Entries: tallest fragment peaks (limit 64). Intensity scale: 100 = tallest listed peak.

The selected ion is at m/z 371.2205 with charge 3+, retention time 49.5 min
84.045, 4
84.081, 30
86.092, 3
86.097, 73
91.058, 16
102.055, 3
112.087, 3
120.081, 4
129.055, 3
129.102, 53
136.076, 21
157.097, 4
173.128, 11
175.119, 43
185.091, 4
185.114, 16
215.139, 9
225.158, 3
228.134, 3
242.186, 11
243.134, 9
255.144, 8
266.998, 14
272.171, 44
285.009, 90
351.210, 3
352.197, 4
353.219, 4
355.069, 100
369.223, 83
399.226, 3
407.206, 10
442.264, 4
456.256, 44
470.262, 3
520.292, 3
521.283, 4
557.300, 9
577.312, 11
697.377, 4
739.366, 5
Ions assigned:
| m/z | ion |
|---|---|
| 175.12 | y1 +R |
| 272.17 | y2 +P |
| 369.22 | y3 +P |
| 185.11 | y3^2 |
| 456.26 | y4 +S |
| 557.30 | y5 +T |
| 242.19 | b2 +LK |
| 255.14 | y2-NH3 |
| 351.21 | y3-H2O |
| 352.20 | y3-NH3 |
| 739.37 | y7-H2O |
| 225.16 | b2-NH3 |
| 157.10 | int SP-CO |
| 185.09 | int SP |
| 215.14 | int LE-CO |
| 243.13 | int LE |
| 442.26 | int KLEA |
| 84.05 | Imm-E-H2O |
| 84.08 | Imm-K-NH3 |
| 86.10 | Imm-L/I |
| 102.06 | Imm-E |
| 112.09 | Imm-R-NH3 |
Proposed peptide: LKLEATSPPR (95%)
Modified residues: none; Molecular formula: C49H86N14O15; Monoisotopic mass: 1110.6397 Da; Cleavages seen: 6 of 9; Residues whose order the peaks leave open: L1-K2, L3-A5

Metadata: The digesting enzyme was trypsin. What were the spectra measured on? Q Exactive Plus.